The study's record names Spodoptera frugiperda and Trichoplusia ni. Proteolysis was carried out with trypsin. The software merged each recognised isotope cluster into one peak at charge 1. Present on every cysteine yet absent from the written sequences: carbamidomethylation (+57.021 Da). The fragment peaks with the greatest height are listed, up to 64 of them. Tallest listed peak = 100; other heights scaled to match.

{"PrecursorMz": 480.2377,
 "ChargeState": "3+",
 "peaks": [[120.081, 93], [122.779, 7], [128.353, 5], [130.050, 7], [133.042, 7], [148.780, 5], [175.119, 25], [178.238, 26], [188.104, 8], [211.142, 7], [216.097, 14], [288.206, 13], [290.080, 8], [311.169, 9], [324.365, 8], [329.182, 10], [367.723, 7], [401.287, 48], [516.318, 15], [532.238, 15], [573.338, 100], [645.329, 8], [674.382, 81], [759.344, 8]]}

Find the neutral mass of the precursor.
1437.691 Da = 3 × (m/z − 1.00728).

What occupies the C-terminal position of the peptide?
R (arginine).

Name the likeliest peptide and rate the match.
NTLCEFTGDILR
Probability: 99%

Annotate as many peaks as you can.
{"immonium F": 120.08, "immonium C(cam)": 133.04, "y1": 175.12, "a2": 188.10, "b2": 216.10, "y2": 288.21, "int CE": 290.08, "b3-H2O": 311.17, "b3": 329.18, "y3": 401.29, "y4": 516.32, "y5": 573.34, "y6": 674.38}

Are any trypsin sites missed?
No, none.